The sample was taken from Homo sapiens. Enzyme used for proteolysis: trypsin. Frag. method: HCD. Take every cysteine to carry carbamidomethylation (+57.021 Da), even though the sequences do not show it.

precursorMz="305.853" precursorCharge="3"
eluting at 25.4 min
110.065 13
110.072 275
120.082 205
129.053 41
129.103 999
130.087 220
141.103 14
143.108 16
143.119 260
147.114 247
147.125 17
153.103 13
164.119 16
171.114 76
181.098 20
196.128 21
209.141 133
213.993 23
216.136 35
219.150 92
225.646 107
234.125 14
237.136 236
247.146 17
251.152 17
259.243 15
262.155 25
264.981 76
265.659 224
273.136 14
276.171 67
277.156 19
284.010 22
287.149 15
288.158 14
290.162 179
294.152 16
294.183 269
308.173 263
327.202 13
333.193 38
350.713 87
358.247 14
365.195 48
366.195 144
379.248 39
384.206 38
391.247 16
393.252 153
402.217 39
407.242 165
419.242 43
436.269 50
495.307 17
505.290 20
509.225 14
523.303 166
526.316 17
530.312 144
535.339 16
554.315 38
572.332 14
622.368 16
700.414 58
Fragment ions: y1 +K = 147.114, y2 +F = 294.183, y3 +V = 393.252, y4 +H = 530.312, y4(2+) = 265.659, y6 +GI = 700.414, y6(2+) = 350.713, b2 +SK = 216.136, b5 +GIH = 523.303, b5(2+) = 262.155, b6 +V = 622.368, y1-H2O = 129.103, y1-NH3 = 130.087, y2-H2O = 276.171, y2-NH3 = 277.156, b5-H2O = 505.290, a5 = 495.307, int. GIH = 308.173, int. HVF = 384.206, int. GIHV = 407.242, int. KGIH = 436.269, imm(H) = 110.072, imm(F) = 120.082
Plausible peptides:
1. SKGIHVFK	0.99
Mods: none; Formula: C43H70N12O10; Calculated mass: 914.5338 Da; Explained intensity: 65%; Source protein: RalA-binding protein 1 (RALBP1, Q15311); Taxon: Homo sapiens; Measured neutral mass: 914.537 Da; Order not shown by the fragments: S1-K2, G3-I4